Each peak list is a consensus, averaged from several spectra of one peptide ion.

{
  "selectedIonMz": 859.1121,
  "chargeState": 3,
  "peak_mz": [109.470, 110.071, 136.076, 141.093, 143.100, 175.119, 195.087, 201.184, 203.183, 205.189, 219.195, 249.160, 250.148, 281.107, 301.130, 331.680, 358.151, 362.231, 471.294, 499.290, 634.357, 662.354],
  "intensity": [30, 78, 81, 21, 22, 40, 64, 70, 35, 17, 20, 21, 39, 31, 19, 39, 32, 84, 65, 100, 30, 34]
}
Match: [iTRAQ8plex]-GHYLNATAGTC[Carbamidomethyl]EEM[Oxidation]IK[iTRAQ8plex]R (90%)
Molecular formula: C95[13C]14H179N31[15N]2O34S2; Calculated monoisotopic mass: 2574.3144 Da; Matched intensity: 63%; Backbone bonds with an ion: 4 of 16
Peak annotations: imm(H) at 110.071, imm(Y) at 136.076, y1 at 175.119, b2++ at 250.148, int. HY at 301.130, b3++ at 331.680, b1 at 362.231, a2 at 471.294, b2 at 499.290, a3 at 634.357, b3 at 662.354

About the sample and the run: Species: Arabidopsis thaliana. Fragmentation = HCD.